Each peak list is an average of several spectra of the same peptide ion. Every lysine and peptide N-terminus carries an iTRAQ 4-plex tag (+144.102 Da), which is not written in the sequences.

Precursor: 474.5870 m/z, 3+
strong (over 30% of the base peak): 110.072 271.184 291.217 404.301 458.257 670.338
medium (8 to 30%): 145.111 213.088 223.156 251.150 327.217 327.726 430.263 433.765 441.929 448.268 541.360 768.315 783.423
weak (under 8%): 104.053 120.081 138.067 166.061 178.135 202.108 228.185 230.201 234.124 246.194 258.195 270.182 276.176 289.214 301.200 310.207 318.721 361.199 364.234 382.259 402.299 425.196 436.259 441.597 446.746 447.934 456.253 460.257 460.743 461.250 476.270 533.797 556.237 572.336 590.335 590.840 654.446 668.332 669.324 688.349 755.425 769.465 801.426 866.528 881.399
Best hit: IS[Phospho]MPDLHLK, probability 99%
Modifications: phosphorylation on S2 | Monoisotopic mass: 1420.7393 Da | Explained intensity: 83% | Residues the ladder does not order: none
Fragment matches: 104.053 -> immonium M, 110.072 -> immonium H, 145.111 -> intact tag, 213.088 -> int(PD), 223.156 -> int(LH-CO), 230.201 -> a1, 251.150 -> int(LH), 258.195 -> b1, 271.184 -> y3 2+, 291.217 -> y1, 327.217 -> b2-H3PO4, 327.726 -> y4 2+, 364.234 -> int(LHL), 404.301 -> y2, 425.196 -> b2, 433.765 -> y6 2+, 441.929 -> precursor-H3PO4 3+, 458.257 -> b3-H3PO4, 460.743 -> b7-H3PO4 2+, 461.250 -> b7-H3PO4 2+ iso1, 533.797 -> y8-H3PO4 2+, 541.360 -> y3, 556.237 -> b3, 654.446 -> y4, 670.338 -> b5-H3PO4, 768.315 -> b5, 769.465 -> y5, 783.423 -> b6-H3PO4, 866.528 -> y6, 881.399 -> b6

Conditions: The sample is from Mus musculus. Fragmentation used: HCD.